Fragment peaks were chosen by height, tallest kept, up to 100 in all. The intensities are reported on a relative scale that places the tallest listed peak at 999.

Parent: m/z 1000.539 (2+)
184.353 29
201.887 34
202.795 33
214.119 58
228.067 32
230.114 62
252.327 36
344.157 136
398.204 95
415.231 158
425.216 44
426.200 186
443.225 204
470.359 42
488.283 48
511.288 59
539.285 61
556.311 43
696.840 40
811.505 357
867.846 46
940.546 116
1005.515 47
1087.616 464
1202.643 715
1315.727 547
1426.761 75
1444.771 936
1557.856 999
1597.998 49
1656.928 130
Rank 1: TGANVIEIDFEPLLELAR - very high
Mods: none | Backbone bonds with an ion: 10 of 17 | Species: Saccharomyces cerevisiae
Marked peaks: int(NV) at 214.12; b(3) at 230.11; b(4) at 344.16; a(5) at 415.23; b(5)-H2O at 425.22; b(5)-NH3 at 426.20; b(5) at 443.23; y(4) at 488.28; b(6)-NH3 at 539.29; b(6) at 556.31; y(7) at 811.51; y(8) at 940.55; y(9) at 1087.62; y(10) at 1202.64; y(11) at 1315.73; y(12)-H2O at 1426.76; y(12) at 1444.77; y(13) at 1557.86; y(14) at 1656.93

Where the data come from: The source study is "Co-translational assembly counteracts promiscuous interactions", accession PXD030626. Organism of origin: Saccharomyces cerevisiae. The sample: material: affinity pull-down eluate. The digesting enzyme was trypsin. Instrument: Orbitrap Fusion Lumos. The software merged each recognised isotope cluster into one peak at charge 1.